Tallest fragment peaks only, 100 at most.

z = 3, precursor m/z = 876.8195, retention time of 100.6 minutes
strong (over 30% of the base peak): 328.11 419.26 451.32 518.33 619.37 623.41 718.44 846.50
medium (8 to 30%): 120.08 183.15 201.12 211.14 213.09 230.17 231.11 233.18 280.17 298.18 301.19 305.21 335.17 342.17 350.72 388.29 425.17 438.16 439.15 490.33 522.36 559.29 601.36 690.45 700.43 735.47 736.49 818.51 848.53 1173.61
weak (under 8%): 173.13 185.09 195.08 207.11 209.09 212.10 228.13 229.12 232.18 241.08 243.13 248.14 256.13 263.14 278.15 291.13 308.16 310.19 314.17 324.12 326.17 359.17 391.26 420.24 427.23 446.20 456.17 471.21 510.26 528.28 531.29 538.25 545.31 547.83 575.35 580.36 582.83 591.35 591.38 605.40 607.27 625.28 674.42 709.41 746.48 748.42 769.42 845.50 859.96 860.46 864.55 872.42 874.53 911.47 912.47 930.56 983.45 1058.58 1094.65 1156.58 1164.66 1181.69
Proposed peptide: (tmtpro)-NVTVQPDDPISFM(ox)QLTAK(tmtpro)
Probability correct: 0.90
Calculated monoisotopic mass: 2627.4126 Da
Precursor error: +9.2 ppm
Explained intensity: 71%
Bond coverage: 12 of 17
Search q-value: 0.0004
Protein match: Coatomer subunit beta (Copb1, P23514)
Precursor neutral mass: 2627.437 Da
Residues whose order the peaks leave open: P6-D7, P9-M13
Fragment annotation: {"451.32": "y1 +K(tmtpro)", "522.36": "y2 +A", "623.41": "y3 +T", "736.49": "y4 +L", "864.55": "y5 +Q", "419.26": "b1 +(tmtpro)-N", "518.33": "b2 +V", "619.37": "b3 +T", "718.44": "b4 +V", "846.50": "b5 +Q", "1058.58": "b7 +PD", "1173.61": "b8 +D", "605.40": "y3-18", "1094.65": "y7-64", "1181.69": "y8-64", "601.36": "b3-18", "700.43": "b4-18", "1156.58": "b8-17", "391.26": "a1", "490.33": "a2", "591.38": "a3", "690.45": "a4", "818.51": "a5", "173.13": "internal VT-28", "183.15": "internal PI-28", "185.09": "internal PD-28", "201.12": "internal VT", "211.14": "internal PI", "213.09": "internal PD", "228.13": "internal VQ", "280.17": "internal PIS-18", "298.18": "internal PIS", "326.17": "internal DPI", "328.11": "internal PDD", "425.17": "internal PDDP", "456.17": "internal QPDD", "538.25": "internal PDDPI", "625.28": "internal PDDPIS", "120.08": "immonium F", "305.21": "cleaved tag"}

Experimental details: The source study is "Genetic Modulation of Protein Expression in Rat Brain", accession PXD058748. Source species: Rattus norvegicus. Digestion enzyme: trypsin. MS/MS on Orbitrap Fusion, fragmentation by HCD.